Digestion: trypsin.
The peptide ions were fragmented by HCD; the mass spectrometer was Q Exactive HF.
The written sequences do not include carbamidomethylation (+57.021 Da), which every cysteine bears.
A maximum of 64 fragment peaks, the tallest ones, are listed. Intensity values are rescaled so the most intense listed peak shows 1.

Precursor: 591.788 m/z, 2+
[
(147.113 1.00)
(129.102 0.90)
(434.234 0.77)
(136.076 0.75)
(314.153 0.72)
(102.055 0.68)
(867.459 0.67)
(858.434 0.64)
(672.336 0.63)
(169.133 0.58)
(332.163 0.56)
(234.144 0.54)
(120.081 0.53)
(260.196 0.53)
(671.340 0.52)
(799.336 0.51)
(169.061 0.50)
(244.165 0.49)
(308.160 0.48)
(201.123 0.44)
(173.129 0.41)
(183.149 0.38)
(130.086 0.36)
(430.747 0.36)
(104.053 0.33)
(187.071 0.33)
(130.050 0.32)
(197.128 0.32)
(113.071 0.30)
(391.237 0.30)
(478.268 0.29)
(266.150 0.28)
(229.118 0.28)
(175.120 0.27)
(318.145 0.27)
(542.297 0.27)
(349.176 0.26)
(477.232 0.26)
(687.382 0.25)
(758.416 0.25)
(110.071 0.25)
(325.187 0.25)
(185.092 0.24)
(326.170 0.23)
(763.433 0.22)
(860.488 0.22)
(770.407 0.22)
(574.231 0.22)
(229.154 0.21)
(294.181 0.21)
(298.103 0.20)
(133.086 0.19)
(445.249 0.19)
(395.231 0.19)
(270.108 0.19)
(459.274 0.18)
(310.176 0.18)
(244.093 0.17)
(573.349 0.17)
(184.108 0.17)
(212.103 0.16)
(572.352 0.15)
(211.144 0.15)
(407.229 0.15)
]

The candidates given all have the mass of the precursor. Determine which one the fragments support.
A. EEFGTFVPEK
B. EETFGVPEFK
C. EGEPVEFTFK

Candidate C, EGEPVEFTFK. b and y ions matched in the spectrum: 2 for A, 3 for B and 9 for C.

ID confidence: secure
Peak annotations: y1 at 147.113; y2 at 294.181; y3 at 395.231; y4 at 542.297; y5 at 671.340; y6 at 770.407; y7 at 867.459; y7 2+ at 434.234; b2 at 187.071; y1-H2O at 129.102; y1-NH3 at 130.086; b2-H2O at 169.061; b3-H2O at 298.103; a1 at 102.055; EPV-H2O internal at 308.160; EPV internal at 326.170; VEFT internal at 477.232; immonium F at 120.081